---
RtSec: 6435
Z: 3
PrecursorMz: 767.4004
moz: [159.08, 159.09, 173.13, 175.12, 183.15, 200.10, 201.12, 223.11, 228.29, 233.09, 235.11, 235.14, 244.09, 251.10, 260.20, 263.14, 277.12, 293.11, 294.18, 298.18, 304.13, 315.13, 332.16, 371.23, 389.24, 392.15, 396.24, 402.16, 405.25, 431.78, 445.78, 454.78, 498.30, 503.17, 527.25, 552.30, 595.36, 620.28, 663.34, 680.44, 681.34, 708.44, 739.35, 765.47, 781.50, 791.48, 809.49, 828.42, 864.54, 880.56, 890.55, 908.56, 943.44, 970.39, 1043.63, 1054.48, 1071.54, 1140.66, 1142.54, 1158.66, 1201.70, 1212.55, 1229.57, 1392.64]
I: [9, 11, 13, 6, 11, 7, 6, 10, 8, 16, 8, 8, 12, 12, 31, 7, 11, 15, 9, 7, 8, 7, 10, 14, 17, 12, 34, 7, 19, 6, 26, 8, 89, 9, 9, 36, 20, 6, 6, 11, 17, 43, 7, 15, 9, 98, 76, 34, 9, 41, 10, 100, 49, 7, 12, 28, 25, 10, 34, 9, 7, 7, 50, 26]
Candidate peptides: {"LRLDPLTVYSAQDFEYELK": "almost certain"}
Mods: none; Chemical formula: C106H162N24O33; Calculated mass: 2299.1736 Da; Precursor mass error: +2.5 ppm; Intensity explained: 82%; Backbone bonds with an ion: 12 of 18; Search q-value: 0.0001; From protein: Ecdysteroid 22-phosphate (eck, Q0PCR8); Protein positions: 308-326; Precursor neutral mass: 2299.179 Da; Order not fixed by the main ion series: L1-D4, A11-Q12, F14-E15, L18-K19
Fragment assignments: y2 (260.20); y3 (389.24); y4 (552.30); y6 (828.42); y7 (943.44); y9 (1142.54); y10 (1229.57); y11 (1392.64); b4 (498.30); b5 (595.36); b5++ (298.18); b6 (708.44); b7 (809.49); b7++ (405.25); b8 (908.56); b8++ (454.78); b10 (1158.66); y3-H2O (371.23); y5-H2O (663.34); y8-NH3 (1054.48); y8-H2O++ (527.25); y10-NH3 (1212.55); b7-H2O (791.48); b7-H2O++ (396.24); b8-H2O (890.55); b8-H2O++ (445.78); a8 (880.56); internal SA (159.08); internal TV-CO (173.13); internal AQ (200.10); internal TV (201.12); internal YS-CO (223.11); internal YS-H2O (233.09); internal QD (244.09); internal YS (251.10); internal VY (263.14); internal FE (277.12); internal EY (293.11); internal AQD (315.13); internal DFE (392.15); internal SAQD (402.16)

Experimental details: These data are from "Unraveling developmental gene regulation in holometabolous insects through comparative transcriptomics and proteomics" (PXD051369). Sample origin: Bombyx mori. The sample: material: whole animal; time: egg, freshly laid (white); stage: egg. Proteolytic enzyme: trypsin. Instrument and fragmentation method: Orbitrap Exploris 480, HCD.